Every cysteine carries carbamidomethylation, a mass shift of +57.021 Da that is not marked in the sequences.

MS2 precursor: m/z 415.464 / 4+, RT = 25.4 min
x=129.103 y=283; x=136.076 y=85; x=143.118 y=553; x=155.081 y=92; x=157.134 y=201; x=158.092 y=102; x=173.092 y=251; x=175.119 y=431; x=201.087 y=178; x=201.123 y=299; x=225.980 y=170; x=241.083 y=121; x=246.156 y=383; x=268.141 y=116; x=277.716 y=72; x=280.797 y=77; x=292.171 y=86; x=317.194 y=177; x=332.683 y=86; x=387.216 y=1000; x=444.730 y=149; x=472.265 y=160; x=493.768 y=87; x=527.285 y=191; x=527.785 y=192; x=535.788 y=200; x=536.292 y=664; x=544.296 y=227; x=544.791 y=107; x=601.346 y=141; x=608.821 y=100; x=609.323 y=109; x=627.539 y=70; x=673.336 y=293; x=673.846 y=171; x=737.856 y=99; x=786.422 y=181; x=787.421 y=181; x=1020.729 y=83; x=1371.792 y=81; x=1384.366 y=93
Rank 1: LAEEEAKDLREEAR [99%]
Modifications: none; Formula: C68H115N21O27; Theoretical neutral mass: 1657.8271 Da; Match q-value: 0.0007; Source protein: Cellulose-binding protein (OGH68_25175, A0ABY6IFF8); Location: 81-94; Organism: Streptomyces peucetius; Observed mass: 1657.827 Da; Residues whose order the peaks leave open: L1-A2, A6-K7, L9-E12
Ion assignments:
| m/z | ion |
|---|---|
| 157.134 | a2 |
| 158.092 | y1-17 |
| 175.119 | y1 |
| 246.156 | y2 |
| 387.216 | y6^2+ |
| 444.730 | y7^2+ |
| 535.788 | y9-17^2+ |
| 544.296 | y9^2+ |
| 608.821 | y10^2+ |
| 609.323 | y10^2+ isotope |
| 673.336 | y11^2+ |
| 737.856 | y12^2+ |

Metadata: The sample comes from Streptomyces peucetius subsp. caesius. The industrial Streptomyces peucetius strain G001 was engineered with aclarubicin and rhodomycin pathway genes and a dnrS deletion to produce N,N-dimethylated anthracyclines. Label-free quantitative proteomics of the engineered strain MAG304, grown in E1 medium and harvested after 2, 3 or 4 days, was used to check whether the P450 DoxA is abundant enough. Cleaved with trypsin. Setup: Q Exactive HF, HCD.